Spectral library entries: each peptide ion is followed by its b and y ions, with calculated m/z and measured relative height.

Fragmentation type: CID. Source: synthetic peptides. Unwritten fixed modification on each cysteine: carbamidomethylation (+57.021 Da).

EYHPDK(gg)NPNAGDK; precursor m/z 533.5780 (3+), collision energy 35
262.140 : 1 (y2)
293.113 : 4 (b2)
301.151 : 55 (y6^2+)
319.161 : 8 (y3)
358.172 : 4 (y7^2+)
390.198 : 15 (y4)
430.172 : 10 (b3)
442.698 : 2 (b6^2+)
479.241 : 30 (y8^2+)
499.720 : 7 (b7^2+)
504.241 : 9 (y5)
527.225 : 11 (b4)
548.246 : 1 (b8^2+)
585.281 : 76 (y10^2+)
601.294 : 100 (y6)
605.268 : 2 (b9^2+)
640.786 : 5 (b10^2+)
642.252 : 6 (b5)
653.810 : 15 (y11^2+)
715.337 : 12 (y7)
726.811 : 4 (b12^2+)
735.342 : 3 (y12^2+)
998.433 : 3 (b7)

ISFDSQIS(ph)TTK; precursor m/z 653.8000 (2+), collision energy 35
201.123 : 18 (b2)
248.160 : 7 (y2)
315.149 : 1 (y5^2+)
348.192 : 5 (b3)
349.208 : 17 (y3)
379.178 : 4 (y6^2+)
422.694 : 2 (y7^2+)
463.219 : 49 (b4)
480.208 : 5 (y8^2+)
516.207 : 74 (y4)
550.251 : 12 (b5)
553.742 : 100 (y9^2+)
597.258 : 30 (y10^2+)
629.291 : 43 (y5)
678.309 : 18 (b6)
757.349 : 8 (y6)
791.393 : 33 (b7)
844.381 : 74 (y7)
958.392 : 2 (b8)
959.408 : 37 (y8)
1106.477 : 54 (y9)
1160.487 : 5 (b10)
1193.509 : 20 (y10)

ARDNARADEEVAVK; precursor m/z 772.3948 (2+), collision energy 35
228.146 : 12 (b2)
246.181 : 20 (y2)
317.218 : 45 (y3)
343.172 : 32 (b3)
416.287 : 54 (y4)
457.215 : 9 (b4)
500.234 : 14 (b9^2+)
528.253 : 18 (b5)
544.291 : 5 (y10^2+)
545.329 : 39 (y5)
564.755 : 23 (b10^2+)
601.312 : 5 (y11^2+)
614.289 : 61 (b11^2+)
649.808 : 38 (b12^2+)
674.372 : 18 (y6)
699.342 : 13 (b13^2+)
736.876 : 7 (y13^2+)
755.391 : 100 (b7)
789.399 : 7 (y7)
860.436 : 44 (y8)
870.418 : 25 (b8)
999.460 : 31 (b9)
1016.537 : 6 (y9)
1087.574 : 3 (y10)
1128.503 : 69 (b10)
1201.617 : 27 (y11)
1227.571 : 69 (b11)
1298.608 : 91 (b12)
1316.644 : 11 (y12)
1397.677 : 92 (b13)

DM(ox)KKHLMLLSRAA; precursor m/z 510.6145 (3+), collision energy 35
161.092 : 3 (y2)
263.070 : 8 (b2)
315.700 : 6 (y6^2+)
317.193 : 6 (y3)
328.663 : 6 (b5^2+)
381.221 : 14 (y7^2+)
385.205 : 39 (b6^2+)
404.225 : 53 (y4)
437.763 : 17 (y8^2+)
450.725 : 94 (b7^2+)
517.309 : 67 (y5)
519.260 : 6 (b4)
563.809 : 28 (b9^2+)
570.340 : 17 (y10^2+)
607.325 : 6 (b10^2+)
630.393 : 100 (y6)
634.387 : 36 (y11^2+)
656.318 : 6 (b5)
685.376 : 6 (b11^2+)
720.894 : 6 (b12^2+)
761.434 : 58 (y7)
769.403 : 6 (b6)
874.518 : 8 (y8)